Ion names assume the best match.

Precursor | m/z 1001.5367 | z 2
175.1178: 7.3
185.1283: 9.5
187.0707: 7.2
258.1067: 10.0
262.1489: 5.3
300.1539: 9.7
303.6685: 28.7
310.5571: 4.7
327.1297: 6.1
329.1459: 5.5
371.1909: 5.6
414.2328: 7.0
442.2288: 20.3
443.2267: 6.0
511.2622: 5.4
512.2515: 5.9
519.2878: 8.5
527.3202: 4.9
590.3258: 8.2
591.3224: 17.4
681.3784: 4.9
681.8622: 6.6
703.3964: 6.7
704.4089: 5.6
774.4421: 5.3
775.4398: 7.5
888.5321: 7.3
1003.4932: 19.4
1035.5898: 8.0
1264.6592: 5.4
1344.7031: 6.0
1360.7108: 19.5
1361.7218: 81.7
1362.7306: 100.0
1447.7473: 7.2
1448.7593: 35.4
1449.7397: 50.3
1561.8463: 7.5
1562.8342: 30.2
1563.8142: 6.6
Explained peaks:
175.1178 → y1
185.1283 → b2
262.1489 → y2
414.2328 → a5
442.2288 → b5
519.2878 → y5
590.3258 → y6
703.3964 → y7
774.4421 → y8
1360.7108 → y13
1447.7473 → y14
First choice: LAAGELSPNDFLALASGLSR - 99%
Modifications: none
Calculated monoisotopic mass: 2001.0531 Da
Precursor mass error: +2.9 ppm
Matched intensity: 17%
Bond coverage: 10 of 19
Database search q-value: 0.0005
Precursor neutral mass: 2001.059 Da

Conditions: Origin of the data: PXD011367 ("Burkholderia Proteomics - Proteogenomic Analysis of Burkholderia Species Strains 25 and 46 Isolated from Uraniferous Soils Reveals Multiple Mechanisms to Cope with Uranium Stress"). Sampled organism(s): Burkholderia sp. H5.7(2011). Experimental condition: strain: SRS-46; genome: SAMN08567954; material: cells; treatment: uranyl nitrate; dose: 1000 µM uranium; time: 1 day; medium: 4 M medium with 0.04% yeast extract. Digestion protease: trypsin. The measurements were made on Q Exactive.